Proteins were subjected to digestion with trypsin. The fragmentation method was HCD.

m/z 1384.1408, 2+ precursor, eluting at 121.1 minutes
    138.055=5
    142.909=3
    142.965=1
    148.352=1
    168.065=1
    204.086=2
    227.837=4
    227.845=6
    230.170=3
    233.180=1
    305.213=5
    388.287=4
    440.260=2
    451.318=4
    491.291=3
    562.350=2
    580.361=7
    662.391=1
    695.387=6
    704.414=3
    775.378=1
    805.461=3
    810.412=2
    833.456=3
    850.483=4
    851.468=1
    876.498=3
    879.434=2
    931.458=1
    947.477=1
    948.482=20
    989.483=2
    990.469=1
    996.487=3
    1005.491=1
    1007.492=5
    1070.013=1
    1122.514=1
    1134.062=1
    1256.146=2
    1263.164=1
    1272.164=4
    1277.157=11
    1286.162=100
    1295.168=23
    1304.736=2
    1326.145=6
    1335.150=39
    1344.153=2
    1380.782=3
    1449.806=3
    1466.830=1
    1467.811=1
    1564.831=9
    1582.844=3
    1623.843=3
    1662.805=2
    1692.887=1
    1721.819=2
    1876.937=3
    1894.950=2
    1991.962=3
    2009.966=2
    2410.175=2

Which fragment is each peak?
tag ion 305.213, y1 451.318, b1 491.291, y2-H2O 562.350, y2 580.361, y3 695.387, b3 704.414, a4 805.461, y4 810.412, b4 833.456, y5-H3PO4 879.434, b5-NH3 931.458, b5 948.482, y6-H3PO4 1007.492, y7-H3PO4 1122.514, prec-H3PO4^2 1335.150, b6 1380.782, b7-H3PO4 1449.806, b8-H3PO4 1564.831, b8 1662.805, b9-H3PO4 1692.887, y9-H3PO4 1721.819

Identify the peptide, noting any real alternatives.
(+304.21)-WGREDK(+304.21)S(+79.97)DQS(+79.97)DDEK(+304.21), firm, 99%

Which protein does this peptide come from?
RNA polymerase-associated protein LEO1 (LEO1, Q8WVC0), residues 145 to 158.

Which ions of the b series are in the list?
b1, b3, b4, b5, b6 and b8.